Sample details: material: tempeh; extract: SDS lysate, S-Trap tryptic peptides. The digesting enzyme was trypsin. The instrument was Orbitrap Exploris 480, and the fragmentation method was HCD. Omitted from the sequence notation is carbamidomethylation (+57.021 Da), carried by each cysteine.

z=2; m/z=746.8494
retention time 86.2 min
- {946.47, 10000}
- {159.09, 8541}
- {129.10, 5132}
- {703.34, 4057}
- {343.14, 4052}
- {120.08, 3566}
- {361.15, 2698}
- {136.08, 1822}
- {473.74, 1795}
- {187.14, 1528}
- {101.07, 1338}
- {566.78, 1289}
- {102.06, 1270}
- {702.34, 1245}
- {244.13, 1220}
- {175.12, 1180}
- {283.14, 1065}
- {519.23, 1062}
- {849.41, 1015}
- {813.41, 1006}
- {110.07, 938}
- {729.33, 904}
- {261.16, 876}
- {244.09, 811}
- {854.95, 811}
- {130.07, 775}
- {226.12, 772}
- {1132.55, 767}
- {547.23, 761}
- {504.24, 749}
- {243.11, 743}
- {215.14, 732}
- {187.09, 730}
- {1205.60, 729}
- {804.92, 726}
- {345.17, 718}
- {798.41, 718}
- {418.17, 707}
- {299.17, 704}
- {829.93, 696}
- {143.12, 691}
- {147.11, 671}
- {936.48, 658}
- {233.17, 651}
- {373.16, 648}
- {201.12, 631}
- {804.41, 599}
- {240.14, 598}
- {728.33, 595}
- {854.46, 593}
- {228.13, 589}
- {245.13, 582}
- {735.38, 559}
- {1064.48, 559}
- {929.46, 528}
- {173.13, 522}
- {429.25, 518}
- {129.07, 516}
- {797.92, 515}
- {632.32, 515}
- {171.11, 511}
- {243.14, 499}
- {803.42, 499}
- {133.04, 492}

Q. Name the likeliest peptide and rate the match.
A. SSWWPFGGESKPQ
Probability: 99%

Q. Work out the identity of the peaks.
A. 101.07 imm. Q; 102.06 imm. E; 120.08 imm. F; 129.07 y1-H2O; 159.09 imm. W; 226.12 y2-H2O; 244.09 internal GGE; 244.13 y2; 245.13 internal PF; 343.14 b3-H2O; 345.17 internal WW-CO; 361.15 b3; 373.16 internal WW; 473.74 y9^2+; 547.23 b4; 566.78 y10^2+; 702.34 y7; 849.41 y8; 946.47 y9; 1132.55 y10